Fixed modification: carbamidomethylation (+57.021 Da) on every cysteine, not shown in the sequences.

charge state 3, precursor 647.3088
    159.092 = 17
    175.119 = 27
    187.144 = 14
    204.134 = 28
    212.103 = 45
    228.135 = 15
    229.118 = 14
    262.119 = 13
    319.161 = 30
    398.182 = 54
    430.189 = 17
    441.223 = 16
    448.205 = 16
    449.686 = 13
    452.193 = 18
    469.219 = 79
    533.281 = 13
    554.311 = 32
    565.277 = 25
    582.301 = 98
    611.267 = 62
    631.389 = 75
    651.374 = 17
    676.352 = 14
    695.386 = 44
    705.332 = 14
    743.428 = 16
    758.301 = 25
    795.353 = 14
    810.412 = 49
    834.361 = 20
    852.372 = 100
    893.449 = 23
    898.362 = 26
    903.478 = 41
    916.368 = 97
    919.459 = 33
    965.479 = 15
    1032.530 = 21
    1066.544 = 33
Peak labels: 159.092 -> Imm-W, 204.134 -> y2, 212.103 -> b2, 229.118 -> internal ID, 319.161 -> y3, 398.182 -> b3, 430.189 -> y4-H2O, 441.223 -> a4, 448.205 -> y4, 449.686 -> y8-H2O++, 452.193 -> b4-NH3, 469.219 -> b4, 554.311 -> a5, 565.277 -> b5-NH3, 582.301 -> b5, 611.267 -> y5, 695.386 -> b6, 758.301 -> y6, 795.353 -> y7-CH4SO, 810.412 -> b7, 852.372 -> y8-CH4SO, 893.449 -> b8-H2O, 898.362 -> y8-H2O, 916.368 -> y8
Sequences that fit:
  PNWALIDTLGTM[Oxidation]YEDGK (near certain, 99%)
Molecular formula: C86H130N20O29S
Monoisotopic mass: 1938.9033 Da
Precursor mass error: +0.6 ppm
Share of listed intensity explained: 71%
Cleavages seen: 12 of 16
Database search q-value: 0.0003
Source protein: Cytosol aminopeptidase (g.22071, A0A1B6F9Z0)
Protein positions: 496-512
Stretches of unproven order: P1-N2, T8-L9, G10-T11, G16-K17

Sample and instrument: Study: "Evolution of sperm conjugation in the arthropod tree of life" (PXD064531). Recorded for this sample: organism: Cuerna striata; material: spermatostyles (pooled from several males); extract: SDS-PAGE gel slice, in-gel tryptic digest; fraction: gel slice 2. Digested with trypsin. The instrument was Orbitrap Fusion Lumos.